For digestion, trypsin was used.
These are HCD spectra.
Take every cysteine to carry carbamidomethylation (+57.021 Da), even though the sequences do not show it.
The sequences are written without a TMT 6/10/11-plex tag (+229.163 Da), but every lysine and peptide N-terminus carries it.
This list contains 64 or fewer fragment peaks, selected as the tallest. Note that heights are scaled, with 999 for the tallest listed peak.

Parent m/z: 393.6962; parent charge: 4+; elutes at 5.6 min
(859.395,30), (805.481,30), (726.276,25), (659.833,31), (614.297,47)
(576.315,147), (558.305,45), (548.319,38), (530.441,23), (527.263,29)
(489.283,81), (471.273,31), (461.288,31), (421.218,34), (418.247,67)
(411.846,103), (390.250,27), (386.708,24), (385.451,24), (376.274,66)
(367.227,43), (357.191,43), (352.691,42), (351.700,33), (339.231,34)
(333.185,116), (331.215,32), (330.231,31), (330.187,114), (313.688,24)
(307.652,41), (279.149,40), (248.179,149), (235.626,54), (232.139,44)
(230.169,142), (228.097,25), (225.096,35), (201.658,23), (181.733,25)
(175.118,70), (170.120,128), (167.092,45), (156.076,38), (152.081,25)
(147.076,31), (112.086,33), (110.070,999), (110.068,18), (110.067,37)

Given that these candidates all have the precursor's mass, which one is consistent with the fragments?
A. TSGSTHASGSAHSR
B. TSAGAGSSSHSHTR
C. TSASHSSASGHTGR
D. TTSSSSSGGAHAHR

Pick C, TSASHSSASGHTGR. The number of matched b and y ions is 6 for A, 4 for B, 13 for C and 2 for D.

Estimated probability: 99%
Peak assignments: {"110.07": "Imm-H", "576.32": "b4", "230.17": "intact tag", "333.19": "y3", "489.28": "b3", "175.12": "y1", "418.25": "b2", "235.63": "y4++", "614.30": "y6", "558.31": "b4-H2O", "232.14": "y2", "357.19": "b5++", "307.65": "y6++", "548.32": "a4", "225.10": "internal-SH", "112.09": "Imm-R-NH3", "331.22": "b1", "471.27": "b3-H2O", "461.29": "a3", "859.40": "y9", "527.26": "y5", "390.25": "a2"}